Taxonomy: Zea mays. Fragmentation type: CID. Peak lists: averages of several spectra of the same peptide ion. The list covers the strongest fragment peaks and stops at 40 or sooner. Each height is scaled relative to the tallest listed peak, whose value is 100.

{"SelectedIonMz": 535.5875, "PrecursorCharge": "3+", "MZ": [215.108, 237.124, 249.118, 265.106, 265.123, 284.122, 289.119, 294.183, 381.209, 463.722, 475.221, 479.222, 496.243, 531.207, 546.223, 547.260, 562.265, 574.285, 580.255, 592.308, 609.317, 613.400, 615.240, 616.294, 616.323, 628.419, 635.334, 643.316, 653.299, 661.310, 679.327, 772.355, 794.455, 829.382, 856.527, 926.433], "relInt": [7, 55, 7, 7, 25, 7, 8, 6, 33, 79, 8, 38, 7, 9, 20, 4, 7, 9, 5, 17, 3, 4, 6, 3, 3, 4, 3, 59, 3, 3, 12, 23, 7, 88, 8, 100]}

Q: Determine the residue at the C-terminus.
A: Lysine, symbol K.

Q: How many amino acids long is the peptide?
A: Peptide length = 14 residues.

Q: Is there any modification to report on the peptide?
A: No, none to report.

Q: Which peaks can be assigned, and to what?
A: int(VD) (215.108) | a2+ (237.124) | b2+ (265.123) | int(PGE) (284.122) | y2+ (294.183) | y3+ (381.209) | y8++ (463.722) | b4+ (479.222) | y4+ (496.243) | int(PGEFD) (546.223) | b5-H2O+ (574.285) | b5+ (592.308) | y5+ (643.316) | b6-H2O+ (661.310) | b6+ (679.327) | y6+ (772.355) | y7+ (829.382) | y8+ (926.433)

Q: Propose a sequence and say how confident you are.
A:
1. TYVDLSPGEFDSFK (99%)

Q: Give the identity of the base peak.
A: m/z 926.433 = y8+; the last 8 residues (PGEFDSFK), charge 1+.

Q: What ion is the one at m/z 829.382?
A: The signal at m/z 829.382 corresponds to y7+, namely the last 7 residues (GEFDSFK), charge 1+.

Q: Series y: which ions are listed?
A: y2, y3, y4, y5, y6, y7 and y8.